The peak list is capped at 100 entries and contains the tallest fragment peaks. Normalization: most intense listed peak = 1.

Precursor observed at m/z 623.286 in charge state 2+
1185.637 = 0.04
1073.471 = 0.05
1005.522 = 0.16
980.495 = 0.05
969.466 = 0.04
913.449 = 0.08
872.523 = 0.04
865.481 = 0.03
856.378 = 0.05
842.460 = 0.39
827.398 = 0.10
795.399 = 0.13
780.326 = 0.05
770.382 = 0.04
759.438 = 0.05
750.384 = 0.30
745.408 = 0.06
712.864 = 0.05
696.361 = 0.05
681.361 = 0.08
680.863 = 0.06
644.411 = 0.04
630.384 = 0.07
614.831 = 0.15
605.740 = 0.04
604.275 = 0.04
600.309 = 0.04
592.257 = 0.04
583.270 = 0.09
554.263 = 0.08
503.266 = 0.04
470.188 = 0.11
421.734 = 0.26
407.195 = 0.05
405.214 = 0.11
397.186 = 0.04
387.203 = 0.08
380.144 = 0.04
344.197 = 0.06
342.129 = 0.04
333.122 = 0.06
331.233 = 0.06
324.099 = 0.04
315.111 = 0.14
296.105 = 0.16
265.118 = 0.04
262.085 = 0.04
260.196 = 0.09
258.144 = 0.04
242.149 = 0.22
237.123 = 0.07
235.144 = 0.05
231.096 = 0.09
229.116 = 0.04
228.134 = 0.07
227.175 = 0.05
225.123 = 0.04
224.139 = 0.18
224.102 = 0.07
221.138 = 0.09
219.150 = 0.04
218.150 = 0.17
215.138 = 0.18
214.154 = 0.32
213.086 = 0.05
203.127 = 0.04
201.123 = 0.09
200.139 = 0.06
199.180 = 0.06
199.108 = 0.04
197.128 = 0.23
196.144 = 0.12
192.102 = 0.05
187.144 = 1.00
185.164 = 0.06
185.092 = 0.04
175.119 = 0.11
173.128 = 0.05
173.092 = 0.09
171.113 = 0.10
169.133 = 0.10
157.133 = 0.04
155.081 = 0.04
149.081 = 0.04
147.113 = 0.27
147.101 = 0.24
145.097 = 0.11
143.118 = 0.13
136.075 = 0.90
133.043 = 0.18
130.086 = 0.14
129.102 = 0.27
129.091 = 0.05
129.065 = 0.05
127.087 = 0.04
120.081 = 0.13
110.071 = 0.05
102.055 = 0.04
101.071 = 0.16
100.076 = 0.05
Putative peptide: ATC[Carbamidomethyl]YPVFMEK (confidence 99%)
PTMs: carbamidomethylation on C3; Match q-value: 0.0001; Observed mass: 1244.557 Da
Peaks accounted for:
imm. Y 136.075
y6 750.384
y1 147.113
y1-H2O 129.102
imm. C(cam) 133.043
b3-H2O 315.111
y1-NH3 130.086
imm. F 120.081
a2 145.097
b2 173.092
y4 554.263
y7 913.449
int. PVF 344.197
b3 333.122
y8 1073.471
y3 407.195
imm. E 102.055
int. PVFME 604.275
y2-H2O 258.144
b2-H2O 155.081

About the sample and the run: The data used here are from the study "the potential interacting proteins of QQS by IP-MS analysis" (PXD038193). The sample derives from Arabidopsis thaliana. The sample was digested using trypsin. The peptide ions were fragmented by HCD; the mass spectrometer was LTQ.